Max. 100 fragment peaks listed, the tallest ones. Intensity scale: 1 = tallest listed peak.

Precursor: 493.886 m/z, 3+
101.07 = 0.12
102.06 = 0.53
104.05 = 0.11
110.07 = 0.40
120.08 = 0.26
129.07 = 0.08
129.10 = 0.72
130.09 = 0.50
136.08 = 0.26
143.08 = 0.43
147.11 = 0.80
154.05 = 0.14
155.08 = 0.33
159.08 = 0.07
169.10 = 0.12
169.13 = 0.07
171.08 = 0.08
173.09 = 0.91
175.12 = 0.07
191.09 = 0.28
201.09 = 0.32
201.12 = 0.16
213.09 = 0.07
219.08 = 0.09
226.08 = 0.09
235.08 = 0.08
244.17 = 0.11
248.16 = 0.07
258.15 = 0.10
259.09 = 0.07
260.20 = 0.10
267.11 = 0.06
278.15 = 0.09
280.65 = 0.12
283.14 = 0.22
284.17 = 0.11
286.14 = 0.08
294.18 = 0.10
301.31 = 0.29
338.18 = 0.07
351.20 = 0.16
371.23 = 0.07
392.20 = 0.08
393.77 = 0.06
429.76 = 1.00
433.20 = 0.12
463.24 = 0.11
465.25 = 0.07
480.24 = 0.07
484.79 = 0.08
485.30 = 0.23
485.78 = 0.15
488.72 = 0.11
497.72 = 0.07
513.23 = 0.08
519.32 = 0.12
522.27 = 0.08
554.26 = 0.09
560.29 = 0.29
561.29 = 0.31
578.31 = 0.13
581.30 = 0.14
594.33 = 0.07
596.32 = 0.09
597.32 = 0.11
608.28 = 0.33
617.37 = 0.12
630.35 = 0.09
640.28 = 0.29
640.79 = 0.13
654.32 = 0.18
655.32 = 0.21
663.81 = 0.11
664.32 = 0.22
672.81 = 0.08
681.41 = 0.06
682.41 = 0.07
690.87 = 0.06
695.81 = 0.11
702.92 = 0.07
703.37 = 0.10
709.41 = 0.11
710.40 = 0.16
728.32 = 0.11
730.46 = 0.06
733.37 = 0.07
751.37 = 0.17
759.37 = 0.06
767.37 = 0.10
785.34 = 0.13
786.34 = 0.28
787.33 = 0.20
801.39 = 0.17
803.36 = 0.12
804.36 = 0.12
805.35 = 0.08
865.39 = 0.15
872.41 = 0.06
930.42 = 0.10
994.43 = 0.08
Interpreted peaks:
| m/z | ion |
|---|---|
| 173.09 | a2+ |
| 147.11 | y1+ |
| 129.10 | y1-H2O+ |
| 102.06 | imm E |
| 130.09 | y1-NH3+ |
| 110.07 | imm H |
| 608.28 | y11-CH4SO++ |
| 201.09 | b2+ |
| 640.28 | y11++ |
| 120.08 | imm F |
| 801.39 | y7-CH4SO+ |
| 351.20 | y3+ |
| 865.39 | y7+ |
| 581.30 | y5+ |
| 433.20 | y7++ |
| 104.05 | imm M |
| 488.72 | y8-H2O++ |
| 728.32 | y6+ |
| 695.81 | y12-H2O++ |
| 294.18 | y2+ |
| 554.26 | y9++ |
| 994.43 | y8+ |
| 286.14 | int. GDI |
| 522.27 | y9-CH4SO++ |
| 497.72 | y8++ |
| 480.24 | y4+ |
Proposed peptides:
1. AEGDIEHM[Oxidation]TEGFK: 0.99
Mods: oxidation on M8 | Elemental formula: C62H94N16O24S | Explained intensity: 40% | Backbone bonds with an ion: 10 of 12 | Protein: Ataxin-10 (Atxn10, P28658) | Location: 359-371

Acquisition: The sample originates from Mus musculus. The sample: strain: C57BL/10J; extract: SDS lysate, MED FASP LysC and trypsin digest. Enzyme used for proteolysis: trypsin. Precursors were fragmented using HCD; instrument: Q Exactive HF.